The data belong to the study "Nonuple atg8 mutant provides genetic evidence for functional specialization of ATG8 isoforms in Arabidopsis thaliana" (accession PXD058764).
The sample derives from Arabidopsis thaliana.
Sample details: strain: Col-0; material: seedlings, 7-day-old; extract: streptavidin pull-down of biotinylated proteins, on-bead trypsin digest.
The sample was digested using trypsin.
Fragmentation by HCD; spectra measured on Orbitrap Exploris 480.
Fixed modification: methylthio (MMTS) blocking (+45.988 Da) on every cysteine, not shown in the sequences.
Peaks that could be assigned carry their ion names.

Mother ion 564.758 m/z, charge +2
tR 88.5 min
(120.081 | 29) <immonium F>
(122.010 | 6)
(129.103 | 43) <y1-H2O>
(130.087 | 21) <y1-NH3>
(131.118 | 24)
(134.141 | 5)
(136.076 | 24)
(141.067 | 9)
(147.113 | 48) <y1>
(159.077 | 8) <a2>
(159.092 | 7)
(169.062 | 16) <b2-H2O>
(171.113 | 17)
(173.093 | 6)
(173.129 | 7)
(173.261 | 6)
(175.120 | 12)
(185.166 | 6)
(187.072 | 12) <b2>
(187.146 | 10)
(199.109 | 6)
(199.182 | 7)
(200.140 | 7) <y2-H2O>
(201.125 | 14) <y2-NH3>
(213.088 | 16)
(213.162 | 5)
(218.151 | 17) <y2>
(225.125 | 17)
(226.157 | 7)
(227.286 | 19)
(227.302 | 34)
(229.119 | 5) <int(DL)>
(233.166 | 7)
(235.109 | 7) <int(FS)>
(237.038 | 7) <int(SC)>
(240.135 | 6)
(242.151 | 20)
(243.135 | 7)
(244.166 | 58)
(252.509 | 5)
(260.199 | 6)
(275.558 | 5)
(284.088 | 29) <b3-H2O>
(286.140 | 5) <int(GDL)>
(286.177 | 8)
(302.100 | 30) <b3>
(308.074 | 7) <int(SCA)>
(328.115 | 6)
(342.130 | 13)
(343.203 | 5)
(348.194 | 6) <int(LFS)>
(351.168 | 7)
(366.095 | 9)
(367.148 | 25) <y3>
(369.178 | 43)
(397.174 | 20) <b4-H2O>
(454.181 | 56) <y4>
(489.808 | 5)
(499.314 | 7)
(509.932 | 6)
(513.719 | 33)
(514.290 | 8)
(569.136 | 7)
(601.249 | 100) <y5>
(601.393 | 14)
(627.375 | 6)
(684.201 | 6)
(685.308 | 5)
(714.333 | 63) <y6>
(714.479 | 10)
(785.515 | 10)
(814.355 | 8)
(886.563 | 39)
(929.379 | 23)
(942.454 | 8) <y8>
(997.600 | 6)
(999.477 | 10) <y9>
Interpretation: EGDLLFSCAK
Certainty: very strong
Calculated mass: 1127.4991 Da | Stretches of unproven order: none